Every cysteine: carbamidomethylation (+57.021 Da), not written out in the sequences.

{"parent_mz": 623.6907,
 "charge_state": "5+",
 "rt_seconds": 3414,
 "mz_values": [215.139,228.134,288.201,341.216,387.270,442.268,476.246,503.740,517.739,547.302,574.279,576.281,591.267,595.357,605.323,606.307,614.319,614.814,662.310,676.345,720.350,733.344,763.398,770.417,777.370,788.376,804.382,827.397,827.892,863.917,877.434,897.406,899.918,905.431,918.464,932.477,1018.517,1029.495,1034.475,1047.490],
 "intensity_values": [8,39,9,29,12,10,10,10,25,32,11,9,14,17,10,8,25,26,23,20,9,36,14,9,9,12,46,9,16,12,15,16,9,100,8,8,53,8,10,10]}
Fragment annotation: -
First choice: no peptide assigned
Measured neutral mass: 3113.417 Da

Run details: Organism: Mus musculus. Enzyme: trypsin. Fragmentation was carried out by HCD.